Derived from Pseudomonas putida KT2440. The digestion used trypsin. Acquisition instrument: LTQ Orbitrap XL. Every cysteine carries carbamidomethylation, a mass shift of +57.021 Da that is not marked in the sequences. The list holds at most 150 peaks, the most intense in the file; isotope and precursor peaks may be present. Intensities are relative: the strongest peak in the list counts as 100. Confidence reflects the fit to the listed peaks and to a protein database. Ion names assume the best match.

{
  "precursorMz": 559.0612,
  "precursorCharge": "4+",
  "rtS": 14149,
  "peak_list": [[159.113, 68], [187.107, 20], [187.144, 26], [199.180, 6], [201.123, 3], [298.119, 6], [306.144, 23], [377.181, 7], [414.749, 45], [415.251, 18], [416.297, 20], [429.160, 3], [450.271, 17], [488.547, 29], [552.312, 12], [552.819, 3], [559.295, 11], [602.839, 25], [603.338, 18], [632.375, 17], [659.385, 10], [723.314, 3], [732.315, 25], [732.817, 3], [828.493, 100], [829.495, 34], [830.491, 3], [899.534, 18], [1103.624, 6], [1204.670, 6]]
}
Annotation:
416.297,y3 +IRK
632.375,y5 +TD
828.493,y7 +PV
414.749,y7(2+)
899.534,y8 +A
450.271,y8(2+)
1103.624,y10 +GF
552.312,y10(2+)
1204.670,y11 +T
602.839,y11(2+)
659.385,y12(2+) +I
187.107,b2 +SV
159.113,a2
201.123,int VT
306.144,int TGF
377.181,int TGFA
415.251,y7(2+) M+1
552.819,y10(2+) M+1
603.338,y11(2+) M+1
829.495,y7 M+1
Candidates, best first:
1) SVTSPMSLIITGFAPVTDIRK (prob. 0.90)
Modifications: none; Formula: C100H169N25O30S; Theoretical neutral mass: 2232.2188 Da; Precursor error: -1.4 ppm; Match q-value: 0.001; Protein: Phosphoribosylformylglycinamidine synthase (purL, Q88P16); Measured neutral mass: 2232.216 Da